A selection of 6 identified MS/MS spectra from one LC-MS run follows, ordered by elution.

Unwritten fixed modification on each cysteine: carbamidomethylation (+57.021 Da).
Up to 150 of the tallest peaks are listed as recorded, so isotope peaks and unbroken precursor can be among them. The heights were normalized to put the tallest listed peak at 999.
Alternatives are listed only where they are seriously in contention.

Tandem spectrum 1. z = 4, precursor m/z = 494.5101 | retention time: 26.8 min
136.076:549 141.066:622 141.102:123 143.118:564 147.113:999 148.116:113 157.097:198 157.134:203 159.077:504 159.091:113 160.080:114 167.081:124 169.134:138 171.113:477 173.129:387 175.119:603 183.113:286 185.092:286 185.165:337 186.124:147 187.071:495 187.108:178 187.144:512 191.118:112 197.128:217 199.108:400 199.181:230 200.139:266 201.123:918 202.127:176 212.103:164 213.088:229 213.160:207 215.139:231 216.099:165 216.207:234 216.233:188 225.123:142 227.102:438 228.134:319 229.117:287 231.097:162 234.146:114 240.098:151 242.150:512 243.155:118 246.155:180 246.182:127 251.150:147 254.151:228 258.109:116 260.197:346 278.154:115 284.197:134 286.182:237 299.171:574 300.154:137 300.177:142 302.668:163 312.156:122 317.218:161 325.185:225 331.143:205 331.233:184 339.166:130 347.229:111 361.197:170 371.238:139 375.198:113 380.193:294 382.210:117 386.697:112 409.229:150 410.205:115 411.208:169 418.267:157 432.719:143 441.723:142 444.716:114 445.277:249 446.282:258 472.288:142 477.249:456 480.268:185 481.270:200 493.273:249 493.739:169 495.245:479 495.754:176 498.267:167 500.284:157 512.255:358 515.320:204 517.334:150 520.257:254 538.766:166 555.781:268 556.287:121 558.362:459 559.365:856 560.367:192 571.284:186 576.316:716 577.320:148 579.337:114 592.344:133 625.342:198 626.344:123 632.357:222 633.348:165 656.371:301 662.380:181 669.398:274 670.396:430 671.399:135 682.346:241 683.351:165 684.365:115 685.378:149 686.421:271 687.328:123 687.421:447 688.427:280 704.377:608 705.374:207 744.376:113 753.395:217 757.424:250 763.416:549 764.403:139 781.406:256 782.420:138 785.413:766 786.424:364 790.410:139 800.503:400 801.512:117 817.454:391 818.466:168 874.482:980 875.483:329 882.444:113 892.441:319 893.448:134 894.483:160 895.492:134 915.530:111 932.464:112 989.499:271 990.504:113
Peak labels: 147.113 is y(1)+; 148.116 is y(1)+ iso1; 186.124 is b(3)++; 187.144 is a(2)+; 197.128 is b(2)-H2O+; 215.139 is b(2)+; 260.197 is y(2)+; 371.238 is b(3)+; 382.210 is y(6)++; 472.288 is a(4)+; 500.284 is b(4)+; 517.334 is y(4)+; 538.766 is y(9)++; 632.357 is y(5)+; 656.371 is b(6)+; 757.424 is a(7)+; 785.413 is b(7)+; 892.441 is y(7)+; 893.448 is y(7)+ iso1; 989.499 is y(8)+; 990.504 is y(8)+ iso1
Ranking:
  TIREVGEISPEMDEKLK via the M+1 peak (very strong)

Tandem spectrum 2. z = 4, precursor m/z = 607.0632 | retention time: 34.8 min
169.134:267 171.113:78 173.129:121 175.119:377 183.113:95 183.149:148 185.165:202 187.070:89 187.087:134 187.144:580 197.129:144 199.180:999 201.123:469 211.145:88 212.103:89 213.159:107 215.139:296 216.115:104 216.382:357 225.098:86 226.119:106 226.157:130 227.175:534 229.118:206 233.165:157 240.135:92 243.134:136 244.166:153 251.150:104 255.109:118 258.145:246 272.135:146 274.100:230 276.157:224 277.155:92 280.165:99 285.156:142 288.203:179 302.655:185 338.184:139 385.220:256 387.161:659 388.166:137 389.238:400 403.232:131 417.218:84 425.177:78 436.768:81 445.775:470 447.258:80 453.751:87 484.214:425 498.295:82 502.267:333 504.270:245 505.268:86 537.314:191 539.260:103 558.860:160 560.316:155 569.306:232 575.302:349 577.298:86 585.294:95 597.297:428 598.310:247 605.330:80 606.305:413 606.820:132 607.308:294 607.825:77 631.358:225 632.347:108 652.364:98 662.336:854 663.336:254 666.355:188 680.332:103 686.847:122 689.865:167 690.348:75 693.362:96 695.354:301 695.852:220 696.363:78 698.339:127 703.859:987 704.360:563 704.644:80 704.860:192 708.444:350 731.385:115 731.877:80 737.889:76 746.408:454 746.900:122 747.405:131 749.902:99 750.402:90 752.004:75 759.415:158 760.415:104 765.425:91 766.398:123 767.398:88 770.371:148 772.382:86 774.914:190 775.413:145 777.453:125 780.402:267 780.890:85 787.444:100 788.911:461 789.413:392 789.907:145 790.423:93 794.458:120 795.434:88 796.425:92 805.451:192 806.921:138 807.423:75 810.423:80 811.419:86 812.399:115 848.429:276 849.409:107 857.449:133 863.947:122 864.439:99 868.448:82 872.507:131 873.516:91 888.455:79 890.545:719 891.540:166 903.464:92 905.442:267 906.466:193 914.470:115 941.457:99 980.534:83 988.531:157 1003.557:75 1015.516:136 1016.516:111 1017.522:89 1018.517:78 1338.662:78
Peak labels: 255.109 is b(2)-NH3+; 258.145 is y(2)-H2O+; 272.135 is b(2)+; 276.157 is y(2)+; 285.156 is internal NIG; 387.161 is b(3)+; 388.166 is b(3)+ iso1; 389.238 is y(3)+; 484.214 is b(4)+; 504.270 is y(4)+; 505.268 is y(4)+ iso1; 569.306 is a(5)+; 575.302 is y(5)+; 597.297 is b(5)+; 598.310 is b(10)++; 662.336 is y(6)+; 663.336 is y(6)+ iso1; 680.332 is b(6)-H2O+; 693.362 is y(12)++; 695.354 is b(12)-NH3++; 695.852 is b(12)-NH3++ iso1; 698.339 is b(6)+; 703.859 is b(12)++; 704.360 is b(12)++ iso1; 704.860 is b(12)++ iso2; 749.902 is y(13)++; 750.402 is y(13)++ iso1; 780.402 is b(14)-NH3++; 788.911 is b(14)++; 789.413 is b(14)++ iso1; 789.907 is b(14)++ iso2; 806.921 is y(14)++; 807.423 is y(14)++ iso1; 812.399 is b(7)+; 863.947 is y(15)++; 905.442 is y(8)+; 914.470 is y(16)++
Ranking:
  DRDPLTNNLRPNIGWSADLEK via the M+1 peak (very strong)

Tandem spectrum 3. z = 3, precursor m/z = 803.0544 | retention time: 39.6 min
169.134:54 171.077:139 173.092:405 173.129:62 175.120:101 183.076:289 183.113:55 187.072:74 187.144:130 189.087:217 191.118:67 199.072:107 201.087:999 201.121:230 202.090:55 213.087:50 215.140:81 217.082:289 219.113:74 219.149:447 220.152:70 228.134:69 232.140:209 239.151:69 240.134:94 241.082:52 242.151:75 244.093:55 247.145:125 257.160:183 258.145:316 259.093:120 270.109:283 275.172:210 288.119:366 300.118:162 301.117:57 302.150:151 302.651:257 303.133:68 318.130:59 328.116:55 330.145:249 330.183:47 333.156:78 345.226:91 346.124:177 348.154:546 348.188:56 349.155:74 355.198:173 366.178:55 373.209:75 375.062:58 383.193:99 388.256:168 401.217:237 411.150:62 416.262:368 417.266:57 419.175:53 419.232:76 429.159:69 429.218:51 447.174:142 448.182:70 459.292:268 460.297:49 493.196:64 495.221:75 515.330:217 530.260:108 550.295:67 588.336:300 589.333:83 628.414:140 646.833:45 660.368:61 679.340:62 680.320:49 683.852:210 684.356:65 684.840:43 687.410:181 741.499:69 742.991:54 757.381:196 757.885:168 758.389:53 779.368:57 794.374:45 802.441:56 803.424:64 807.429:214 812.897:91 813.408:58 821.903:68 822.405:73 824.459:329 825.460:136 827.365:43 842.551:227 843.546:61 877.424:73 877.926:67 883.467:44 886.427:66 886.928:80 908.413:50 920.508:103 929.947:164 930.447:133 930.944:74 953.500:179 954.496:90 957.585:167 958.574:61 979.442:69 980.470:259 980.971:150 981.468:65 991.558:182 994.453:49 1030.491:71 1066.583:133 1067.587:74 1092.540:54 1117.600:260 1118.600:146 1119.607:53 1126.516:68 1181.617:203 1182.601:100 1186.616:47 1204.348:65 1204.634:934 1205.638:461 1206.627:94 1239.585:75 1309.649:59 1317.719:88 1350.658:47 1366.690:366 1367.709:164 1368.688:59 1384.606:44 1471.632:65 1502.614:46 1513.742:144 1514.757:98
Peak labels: 171.077 is internal TS-H2O; 173.092 is a(2)+; 183.076 is b(2)-H2O+; 189.087 is internal TS; 191.118 is internal AF-CO; 199.072 is internal SE-H2O; 201.087 is b(2)+; 202.090 is b(2)+ iso1; 217.082 is internal SE; 219.113 is internal AF; 219.149 is internal FV-CO; 220.152 is internal FV-CO iso1; 241.082 is internal EE-H2O; 242.151 is internal LQ; 244.093 is internal QD; 247.145 is internal FV; 257.160 is y(2)-H2O+; 258.145 is y(2)-NH3+; 259.093 is internal EE; 275.172 is y(2)+; 300.118 is internal TSE-H2O; 318.130 is internal TSE; 328.116 is internal SEE-H2O; 330.145 is b(3)-H2O+; 333.156 is internal FGQ; 346.124 is internal SEE; 348.154 is b(3)+; 349.155 is b(3)+ iso1; 366.178 is internal EHV; 388.256 is y(3)+; 429.218 is b(4)-H2O+; 447.174 is internal TSEE; 448.182 is internal FGQD; 459.292 is y(4)+; 460.297 is y(4)+ iso1; 495.221 is internal DLEH; 530.260 is b(5)-H2O+; 588.336 is y(5)+; 646.833 is y(11)-NH3++; 683.852 is y(12)++; 684.356 is y(12)++ iso1; 687.410 is y(6)+; 757.381 is y(13)++; 757.885 is y(13)++ iso1; 758.389 is y(13)++ iso2; 807.429 is y(7)-NH3+; 812.897 is y(14)-H2O++; 821.903 is y(14)++; 822.405 is y(14)++ iso1; 824.459 is y(7)+; 825.460 is y(7)+ iso1; 877.424 is y(15)-H2O++; 877.926 is y(15)-H2O++ iso1; 886.427 is y(15)++; 886.928 is y(15)++ iso1; 929.947 is y(16)++; 930.447 is y(16)++ iso1; 930.944 is y(16)++ iso2; 953.500 is y(8)+; 954.496 is y(8)+ iso1; 980.470 is y(17)++; 980.971 is y(17)++ iso1; 981.468 is y(17)++ iso2; 1066.583 is y(9)+; 1067.587 is y(9)+ iso1; 1181.617 is y(10)+; 1309.649 is y(11)+; 1366.690 is y(12)+; 1513.742 is y(13)+; 1514.757 is y(13)+ iso1
Ranking:
  EAFVTSEEFGQDLEHVEALQK via the M+1 peak (very strong)

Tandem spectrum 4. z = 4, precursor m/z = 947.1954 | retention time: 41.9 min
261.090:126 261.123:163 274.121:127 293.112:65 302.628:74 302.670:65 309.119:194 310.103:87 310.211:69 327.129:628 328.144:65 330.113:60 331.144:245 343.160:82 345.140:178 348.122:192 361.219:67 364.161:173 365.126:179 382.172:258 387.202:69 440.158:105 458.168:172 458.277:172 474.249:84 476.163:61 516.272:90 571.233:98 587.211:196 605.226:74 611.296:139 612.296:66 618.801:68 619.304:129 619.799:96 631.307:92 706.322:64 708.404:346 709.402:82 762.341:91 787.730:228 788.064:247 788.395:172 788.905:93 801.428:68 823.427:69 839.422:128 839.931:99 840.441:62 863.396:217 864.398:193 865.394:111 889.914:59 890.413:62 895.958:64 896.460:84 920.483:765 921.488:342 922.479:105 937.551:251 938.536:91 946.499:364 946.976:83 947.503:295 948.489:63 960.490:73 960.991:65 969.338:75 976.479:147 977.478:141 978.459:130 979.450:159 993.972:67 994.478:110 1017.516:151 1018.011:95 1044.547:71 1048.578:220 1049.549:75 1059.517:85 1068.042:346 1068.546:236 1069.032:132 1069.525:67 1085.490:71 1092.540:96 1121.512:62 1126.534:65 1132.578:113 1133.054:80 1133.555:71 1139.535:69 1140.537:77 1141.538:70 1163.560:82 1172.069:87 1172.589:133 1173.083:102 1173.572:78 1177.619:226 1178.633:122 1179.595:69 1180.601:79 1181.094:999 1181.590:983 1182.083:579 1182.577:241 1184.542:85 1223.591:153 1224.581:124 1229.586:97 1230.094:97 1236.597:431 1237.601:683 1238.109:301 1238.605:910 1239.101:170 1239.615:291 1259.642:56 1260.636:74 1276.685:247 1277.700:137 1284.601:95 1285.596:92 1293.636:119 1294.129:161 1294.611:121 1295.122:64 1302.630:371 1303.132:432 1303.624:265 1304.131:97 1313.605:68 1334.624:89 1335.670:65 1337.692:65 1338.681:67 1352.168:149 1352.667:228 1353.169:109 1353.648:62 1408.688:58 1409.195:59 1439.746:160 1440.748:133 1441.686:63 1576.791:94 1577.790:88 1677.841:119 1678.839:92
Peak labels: 261.090 is internal ME; 274.121 is internal CL; 327.129 is b(3)-H2O+; 330.113 is internal SME-H2O; 331.144 is internal GCL; 343.160 is internal VEN; 345.140 is b(3)+; 348.122 is internal SME; 361.219 is y(3)+; 365.126 is internal FGC; 458.168 is b(4)-H2O+; 516.272 is y(9)-NH3++; 571.233 is internal PETNE; 587.211 is b(5)-H2O+; 605.226 is b(5)+; 708.404 is y(6)+; 709.402 is y(6)+ iso1; 787.730 is y(20)+++; 788.064 is y(20)+++ iso1; 788.395 is y(20)+++ iso2; 823.427 is y(7)+; 839.422 is y(14)++; 839.931 is y(14)++ iso1; 895.958 is y(15)++; 896.460 is y(15)++ iso1; 920.483 is y(8)+; 921.488 is y(8)+ iso1; 960.490 is y(16)++; 960.991 is y(16)++ iso1; 969.338 is b(8)+; 1017.516 is y(17)++; 1018.011 is y(17)++ iso1; 1048.578 is y(9)+; 1059.517 is y(18)-NH3++; 1068.042 is y(18)++; 1068.546 is y(18)++ iso1; 1132.578 is y(19)++; 1172.069 is y(20)-H2O++; 1172.589 is y(20)-NH3++; 1173.083 is y(20)-NH3++ iso1; 1177.619 is y(10)+; 1181.094 is y(20)++; 1181.590 is y(20)++ iso1; 1182.083 is y(20)++ iso2; 1182.577 is y(20)++ iso3; 1229.586 is y(21)-NH3++; 1230.094 is y(21)-NH3++ iso1; 1259.642 is y(11)-NH3+; 1260.636 is y(11)-NH3+ iso1; 1276.685 is y(11)+; 1277.700 is y(11)+ iso1; 1293.636 is y(22)-H2O++; 1294.129 is y(22)-H2O++ iso1; 1302.630 is y(22)++; 1303.132 is y(22)++ iso1; 1303.624 is y(22)++ iso2; 1304.131 is y(22)++ iso3; 1352.168 is y(23)++; 1352.667 is y(23)++ iso1; 1353.169 is y(23)++ iso2; 1408.688 is y(24)++; 1409.195 is y(24)++ iso1; 1439.746 is y(12)+; 1440.748 is y(12)+ iso1; 1576.791 is y(13)+; 1577.790 is y(13)+ iso1; 1677.841 is y(14)+; 1678.839 is y(14)+ iso1
Ranking:
  EQSMEFGCLVENPETNEITHYVEKPDTFVSVR via the M+1 peak (very strong)

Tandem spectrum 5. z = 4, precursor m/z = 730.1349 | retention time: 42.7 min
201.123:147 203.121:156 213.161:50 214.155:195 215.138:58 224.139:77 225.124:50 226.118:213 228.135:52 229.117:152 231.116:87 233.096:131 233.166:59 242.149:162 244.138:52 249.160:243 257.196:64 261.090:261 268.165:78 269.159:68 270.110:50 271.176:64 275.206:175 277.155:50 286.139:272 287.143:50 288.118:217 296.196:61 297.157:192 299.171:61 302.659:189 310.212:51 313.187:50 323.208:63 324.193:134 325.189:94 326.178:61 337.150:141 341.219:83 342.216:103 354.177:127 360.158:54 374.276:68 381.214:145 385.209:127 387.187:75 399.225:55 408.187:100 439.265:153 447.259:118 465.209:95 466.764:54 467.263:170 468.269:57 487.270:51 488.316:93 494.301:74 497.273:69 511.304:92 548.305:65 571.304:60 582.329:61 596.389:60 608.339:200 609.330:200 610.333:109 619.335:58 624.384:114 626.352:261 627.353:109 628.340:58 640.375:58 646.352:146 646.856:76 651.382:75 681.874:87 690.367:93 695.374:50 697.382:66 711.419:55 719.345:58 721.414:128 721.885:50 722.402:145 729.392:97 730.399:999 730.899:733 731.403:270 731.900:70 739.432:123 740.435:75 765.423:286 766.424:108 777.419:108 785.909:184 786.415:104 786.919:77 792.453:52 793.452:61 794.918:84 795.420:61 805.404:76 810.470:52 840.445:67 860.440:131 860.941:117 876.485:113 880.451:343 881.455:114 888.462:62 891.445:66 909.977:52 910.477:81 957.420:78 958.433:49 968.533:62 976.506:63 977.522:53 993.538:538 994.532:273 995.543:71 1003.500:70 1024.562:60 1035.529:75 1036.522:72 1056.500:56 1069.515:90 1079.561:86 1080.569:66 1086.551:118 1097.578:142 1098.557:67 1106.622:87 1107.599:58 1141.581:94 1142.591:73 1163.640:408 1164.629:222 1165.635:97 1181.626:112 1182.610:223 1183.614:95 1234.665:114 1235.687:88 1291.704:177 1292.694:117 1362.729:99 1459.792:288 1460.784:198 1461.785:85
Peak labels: 201.123 is internal LD-CO; 203.121 is internal VM-CO; 213.161 is internal LV; 214.155 is a(2)+; 224.139 is b(2)-H2O+; 225.124 is b(2)-NH3+; 226.118 is internal PAG; 229.117 is internal LD; 231.116 is internal VM; 233.096 is internal ME-CO; 242.149 is b(2)+; 257.196 is y(2)-H2O+; 261.090 is internal ME; 270.110 is internal TGE-H2O; 275.206 is y(2)+; 286.139 is internal GLD; 287.143 is internal GLD iso1; 288.118 is internal TGE; 297.157 is internal PAGA; 299.171 is internal GAGI; 323.208 is b(3)-H2O+; 324.193 is b(3)-NH3+; 341.219 is b(3)+; 342.216 is internal NVK; 354.177 is internal PAGAG; 360.158 is internal EVM; 374.276 is y(3)+; 381.214 is b(4)-NH3+; 385.209 is internal VGLD; 387.187 is internal TGEV; 399.225 is internal GLDL; 467.263 is internal PAGAGI; 468.269 is internal PAGAGI iso1; 487.270 is y(14)+++; 488.316 is y(4)+; 494.301 is b(5)-NH3+; 497.273 is y(8)++; 582.329 is y(10)++; 608.339 is b(6)-H2O+; 609.330 is b(6)-NH3+; 610.333 is b(6)-NH3+ iso1; 626.352 is b(6)+; 627.353 is b(6)+ iso1; 646.352 is y(12)++; 646.856 is y(12)++ iso1; 651.382 is y(5)+; 681.874 is y(13)++; 721.414 is b(7)-H2O+; 721.885 is y(14)-NH3++; 722.402 is b(7)-NH3+; 739.432 is b(7)+; 740.435 is b(7)+ iso1; 765.423 is y(6)+; 766.424 is y(6)+ iso1; 785.909 is y(15)-H2O++; 786.415 is y(15)-H2O++ iso1; 786.919 is y(15)-H2O++ iso2; 792.453 is b(8)-H2O+; 793.452 is b(8)-NH3+; 794.918 is y(15)++; 795.420 is y(15)++ iso1; 810.470 is b(8)+; 860.440 is y(16)++; 860.941 is y(16)++ iso1; 880.451 is y(7)+; 881.455 is y(7)+ iso1; 909.977 is y(17)++; 910.477 is y(17)++ iso1; 968.533 is b(10)+; 976.506 is y(8)-NH3+; 993.538 is y(8)+; 1079.561 is b(11)-H2O+; 1080.569 is b(11)-H2O+ iso1; 1097.578 is b(11)+; 1106.622 is y(9)+; 1163.640 is y(10)+; 1234.665 is y(11)+; 1291.704 is y(12)+; 1362.729 is y(13)+; 1459.792 is y(14)+; 1460.784 is y(14)+ iso1; 1461.785 is y(14)+ iso2
Ranking:
  QLVGLDLATGEVMEPAGAGILDNYNVKK via the M+2 peak (very strong)

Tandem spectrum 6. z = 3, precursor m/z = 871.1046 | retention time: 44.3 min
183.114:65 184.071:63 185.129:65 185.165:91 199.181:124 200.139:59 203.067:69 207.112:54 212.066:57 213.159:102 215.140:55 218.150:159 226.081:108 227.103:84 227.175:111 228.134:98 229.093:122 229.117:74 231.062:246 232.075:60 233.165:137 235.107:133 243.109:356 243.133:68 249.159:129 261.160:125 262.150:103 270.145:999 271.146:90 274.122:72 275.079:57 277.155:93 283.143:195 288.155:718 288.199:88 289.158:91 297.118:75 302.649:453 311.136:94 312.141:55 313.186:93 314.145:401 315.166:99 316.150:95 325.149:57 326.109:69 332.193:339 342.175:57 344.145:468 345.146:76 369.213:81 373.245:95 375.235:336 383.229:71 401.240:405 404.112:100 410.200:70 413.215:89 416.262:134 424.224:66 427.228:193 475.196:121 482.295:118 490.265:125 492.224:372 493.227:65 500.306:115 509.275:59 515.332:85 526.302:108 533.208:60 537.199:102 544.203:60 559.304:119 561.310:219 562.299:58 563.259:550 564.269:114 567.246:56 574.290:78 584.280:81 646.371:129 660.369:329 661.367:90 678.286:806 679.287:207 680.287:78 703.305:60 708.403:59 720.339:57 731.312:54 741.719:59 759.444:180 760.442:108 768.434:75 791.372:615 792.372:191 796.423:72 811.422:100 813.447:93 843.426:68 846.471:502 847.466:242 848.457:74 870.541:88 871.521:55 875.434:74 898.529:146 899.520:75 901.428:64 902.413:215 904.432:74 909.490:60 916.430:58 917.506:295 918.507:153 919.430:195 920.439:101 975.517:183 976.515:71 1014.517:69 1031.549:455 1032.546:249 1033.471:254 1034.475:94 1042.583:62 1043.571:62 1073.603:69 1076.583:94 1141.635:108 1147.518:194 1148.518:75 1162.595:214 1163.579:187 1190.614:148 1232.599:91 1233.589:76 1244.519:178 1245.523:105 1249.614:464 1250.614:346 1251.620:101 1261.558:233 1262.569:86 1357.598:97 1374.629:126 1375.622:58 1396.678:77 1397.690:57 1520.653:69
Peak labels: 185.129 is internal AL; 185.165 is internal LV-CO; 199.181 is internal IL-CO; 200.139 is y(2)-H2O+; 213.159 is internal LV; 218.150 is y(2)+; 227.175 is internal IL; 228.134 is internal LN; 229.093 is internal NN; 229.117 is internal LD; 232.075 is internal AC; 233.165 is internal LF-CO; 243.109 is internal NQ; 249.159 is internal YL-CO; 261.160 is internal LF; 270.145 is b(3)-H2O+; 271.146 is b(3)-H2O+ iso1; 275.079 is internal CN; 277.155 is internal YL; 283.143 is internal FY-CO; 288.155 is b(3)+; 289.158 is b(3)+ iso1; 311.136 is internal FY; 313.186 is internal QAL; 314.145 is internal NQA; 315.166 is y(3)-NH3+; 332.193 is y(3)+; 342.175 is internal VNQ; 373.245 is a(4)+; 383.229 is b(4)-H2O+; 401.240 is b(4)+; 413.215 is internal VNQA; 424.224 is internal LFY; 427.228 is internal NQAL; 475.196 is y(4)-NH3+; 482.295 is b(5)-H2O+; 492.224 is y(4)+; 493.227 is y(4)+ iso1; 500.306 is b(5)+; 563.259 is y(5)+; 678.286 is y(6)+; 679.287 is y(6)+ iso1; 680.287 is y(6)+ iso2; 791.372 is y(7)+; 792.372 is y(7)+ iso1; 796.423 is b(8)-NH3+; 813.447 is b(8)+; 901.428 is y(8)-H2O+; 919.430 is y(8)+; 920.439 is y(8)+ iso1; 1033.471 is y(9)+; 1034.475 is y(9)+ iso1; 1073.603 is b(10)+; 1147.518 is y(10)+; 1148.518 is y(10)+ iso1; 1261.558 is y(11)+; 1262.569 is y(11)+ iso1; 1374.629 is y(12)+; 1375.622 is y(12)+ iso1
Ranking:
  SSILVNQALFYLNNNQLDACNAK via the M+1 peak (very strong)

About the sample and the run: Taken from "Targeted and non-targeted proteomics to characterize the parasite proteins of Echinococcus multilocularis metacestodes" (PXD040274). The sample is from Echinococcus multilocularis. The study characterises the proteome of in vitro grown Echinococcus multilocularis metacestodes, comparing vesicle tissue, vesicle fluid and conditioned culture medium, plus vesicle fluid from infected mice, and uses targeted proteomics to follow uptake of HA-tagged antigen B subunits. Recorded for this sample: material: metacestode vesicle tissue; method: nanoLC C18, Q Exactive, data-dependent label-free. The sample was digested using trypsin. Fragmentation type: HCD.